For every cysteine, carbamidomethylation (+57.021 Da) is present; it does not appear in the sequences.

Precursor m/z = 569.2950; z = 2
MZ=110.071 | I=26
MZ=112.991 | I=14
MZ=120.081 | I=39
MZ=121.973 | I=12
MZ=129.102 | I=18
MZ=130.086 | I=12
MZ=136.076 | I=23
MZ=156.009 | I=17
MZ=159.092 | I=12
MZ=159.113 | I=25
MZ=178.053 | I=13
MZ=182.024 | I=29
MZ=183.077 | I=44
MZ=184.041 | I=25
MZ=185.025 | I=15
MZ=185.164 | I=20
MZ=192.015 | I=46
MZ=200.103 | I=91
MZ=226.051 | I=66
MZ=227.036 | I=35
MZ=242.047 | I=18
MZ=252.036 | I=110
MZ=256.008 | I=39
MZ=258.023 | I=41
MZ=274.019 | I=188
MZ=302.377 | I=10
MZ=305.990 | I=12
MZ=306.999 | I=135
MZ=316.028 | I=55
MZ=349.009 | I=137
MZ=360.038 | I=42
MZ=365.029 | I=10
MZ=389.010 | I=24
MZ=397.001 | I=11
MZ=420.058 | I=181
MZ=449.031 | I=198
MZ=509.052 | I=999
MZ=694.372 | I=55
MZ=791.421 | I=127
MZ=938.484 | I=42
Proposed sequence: AQFPPFAGFR - 90%
Elemental formula: C56H76N14O12; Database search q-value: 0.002; Precursor neutral mass: 1136.575 Da; Order not shown by the fragments: A1-Q2, P5-R10
Peaks accounted for:
694.372 → y6
791.421 → y7
938.484 → y8
200.103 → b2
183.077 → b2-NH3
120.081 → Imm-F

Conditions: The proteins underwent trypsin digestion. Analysis was carried out on Orbitrap Fusion. Fragments with a clear isotope pattern were recalculated as singly charged ions.